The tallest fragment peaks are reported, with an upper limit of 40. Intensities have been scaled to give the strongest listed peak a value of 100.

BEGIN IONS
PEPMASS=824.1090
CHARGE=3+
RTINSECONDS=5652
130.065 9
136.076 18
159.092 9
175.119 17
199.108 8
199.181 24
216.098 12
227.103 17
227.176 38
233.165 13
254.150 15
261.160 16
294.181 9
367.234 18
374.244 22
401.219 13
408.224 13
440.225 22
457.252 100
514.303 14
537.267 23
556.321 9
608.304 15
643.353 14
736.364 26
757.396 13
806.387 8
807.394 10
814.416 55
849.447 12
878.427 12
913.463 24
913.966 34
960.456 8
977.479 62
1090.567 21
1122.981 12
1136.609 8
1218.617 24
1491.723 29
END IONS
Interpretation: IIFLSAPPVNEAQIYGNSVPGQR
Match probability: 0.99
Modified residues: none
Molecular formula: C112H176N30O33
Calculated monoisotopic mass: 2469.3016 Da
Mass error: +1.4 ppm
Share of listed intensity explained: 74%
Cleavages seen: 12 of 22
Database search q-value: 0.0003
Protein: GDSL esterase/lipase CPRD49 (KK1_018118, A0A151T925)
Location: 120-142
Protein's organism: Cajanus cajan
Order not shown by the fragments: L4-A6, P7-A12, P20-Q22
What each peak is: y4 at 457.252, y9 at 977.479, y8 at 814.416, b2 at 227.176, y17^2+ iso1 at 913.966, y17^2+ at 913.463, y11 at 1218.617, a2 at 199.181, y10-NH3^2+ at 537.267, y4-NH3 at 440.225, b3 at 374.244, y10 at 1090.567, immonium Y at 136.076, y1 at 175.119, int IF at 261.160, int PPVNEA at 608.304, int VPG at 254.150, y6 at 643.353, int IF-CO at 233.165, y7 at 757.396, int PPVN at 408.224, y5 at 556.321, int PPV at 294.181, y9-NH3 at 960.456

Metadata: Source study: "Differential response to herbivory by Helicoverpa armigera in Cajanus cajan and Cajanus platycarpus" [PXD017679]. In terms of species, the sample is from Cajanus cajan. Sample conditions: material: leaf. Proteolysis: trypsin. The spectra were recorded on Q Exactive HF.